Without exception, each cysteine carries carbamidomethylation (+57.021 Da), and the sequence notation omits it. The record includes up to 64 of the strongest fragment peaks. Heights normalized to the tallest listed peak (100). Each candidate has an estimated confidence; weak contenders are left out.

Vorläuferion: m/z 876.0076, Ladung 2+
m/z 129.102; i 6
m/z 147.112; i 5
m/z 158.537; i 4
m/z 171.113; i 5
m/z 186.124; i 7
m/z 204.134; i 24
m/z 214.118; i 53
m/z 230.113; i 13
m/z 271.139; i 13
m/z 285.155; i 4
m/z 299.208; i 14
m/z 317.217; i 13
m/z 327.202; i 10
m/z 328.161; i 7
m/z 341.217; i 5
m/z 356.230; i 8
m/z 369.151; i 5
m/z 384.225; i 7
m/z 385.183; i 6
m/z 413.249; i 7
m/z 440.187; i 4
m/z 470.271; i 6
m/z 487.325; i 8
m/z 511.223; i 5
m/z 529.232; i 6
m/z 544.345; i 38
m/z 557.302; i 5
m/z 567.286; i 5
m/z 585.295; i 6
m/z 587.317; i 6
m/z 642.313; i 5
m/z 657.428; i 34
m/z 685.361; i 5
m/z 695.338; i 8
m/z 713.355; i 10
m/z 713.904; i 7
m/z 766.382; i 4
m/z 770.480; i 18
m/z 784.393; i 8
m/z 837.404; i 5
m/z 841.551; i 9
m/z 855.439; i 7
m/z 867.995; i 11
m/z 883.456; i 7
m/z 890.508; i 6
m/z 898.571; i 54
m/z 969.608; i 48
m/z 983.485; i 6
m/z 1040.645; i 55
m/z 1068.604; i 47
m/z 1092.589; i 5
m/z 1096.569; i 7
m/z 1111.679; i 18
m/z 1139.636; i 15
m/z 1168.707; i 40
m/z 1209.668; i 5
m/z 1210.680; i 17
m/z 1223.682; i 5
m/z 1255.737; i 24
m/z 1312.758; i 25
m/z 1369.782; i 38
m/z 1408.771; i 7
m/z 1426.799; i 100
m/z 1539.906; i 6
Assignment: AVLGSLAAPSLALPDTVR
Estimated confidence: more likely than not
Observed mass: 1750.001 Da
Fragment assignments: 171.113 -> b2, 341.217 -> b4, 587.317 -> y5, 1068.604 -> y10, 1139.636 -> y11, 1210.680 -> y12

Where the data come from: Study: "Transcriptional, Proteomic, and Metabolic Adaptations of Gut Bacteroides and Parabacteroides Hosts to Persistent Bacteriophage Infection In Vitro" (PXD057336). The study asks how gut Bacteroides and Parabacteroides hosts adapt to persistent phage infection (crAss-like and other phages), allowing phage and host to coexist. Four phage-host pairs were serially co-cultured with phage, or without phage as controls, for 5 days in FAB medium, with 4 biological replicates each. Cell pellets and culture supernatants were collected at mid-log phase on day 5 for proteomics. Protease: trypsin. Setup: Orbitrap Exploris 480, HCD.